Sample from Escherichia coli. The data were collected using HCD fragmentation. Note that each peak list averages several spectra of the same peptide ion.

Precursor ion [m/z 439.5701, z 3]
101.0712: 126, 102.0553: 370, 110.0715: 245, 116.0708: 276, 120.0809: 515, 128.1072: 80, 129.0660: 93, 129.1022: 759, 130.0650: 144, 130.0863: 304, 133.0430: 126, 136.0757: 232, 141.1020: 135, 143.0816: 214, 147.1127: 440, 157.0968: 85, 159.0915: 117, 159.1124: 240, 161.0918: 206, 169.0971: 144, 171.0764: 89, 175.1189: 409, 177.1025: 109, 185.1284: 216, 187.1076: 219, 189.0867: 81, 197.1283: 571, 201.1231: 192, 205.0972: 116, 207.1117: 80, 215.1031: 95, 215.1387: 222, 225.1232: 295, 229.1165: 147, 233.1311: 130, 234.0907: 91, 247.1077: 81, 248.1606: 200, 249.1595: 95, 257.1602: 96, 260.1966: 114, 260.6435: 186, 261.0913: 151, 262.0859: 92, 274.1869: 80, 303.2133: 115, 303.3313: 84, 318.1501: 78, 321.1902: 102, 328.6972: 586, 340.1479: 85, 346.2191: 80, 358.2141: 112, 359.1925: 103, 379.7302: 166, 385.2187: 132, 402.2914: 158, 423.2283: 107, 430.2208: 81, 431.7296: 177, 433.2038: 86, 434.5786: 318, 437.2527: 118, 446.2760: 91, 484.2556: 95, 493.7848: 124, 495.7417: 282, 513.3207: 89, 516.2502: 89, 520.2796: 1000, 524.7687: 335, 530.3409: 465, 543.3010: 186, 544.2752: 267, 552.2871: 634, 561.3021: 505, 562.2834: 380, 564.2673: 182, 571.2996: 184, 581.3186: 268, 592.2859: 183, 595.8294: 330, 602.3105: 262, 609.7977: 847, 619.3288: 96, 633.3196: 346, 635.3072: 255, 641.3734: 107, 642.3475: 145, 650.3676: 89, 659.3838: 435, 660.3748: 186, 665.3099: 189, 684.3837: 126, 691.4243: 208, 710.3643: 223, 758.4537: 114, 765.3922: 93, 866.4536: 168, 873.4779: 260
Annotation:
101.07 → Imm-Q
102.06 → Imm-E
116.07 → y2-NH3++
129.10 → y1-H2O
130.09 → y1-NH3
147.11 → y1
159.09 → Imm-W
201.12 → a2
229.12 → b2
248.16 → y2
359.19 → y3-H2O
385.22 → b3
543.30 → a4
544.28 → y5-H2O
562.28 → y5
571.30 → b4
602.31 → y10++
633.32 → y6
684.38 → b5
Rank 1: LDRWLAGQETK
Confidence: near certain, 99%
Bonds covered: 8 of 10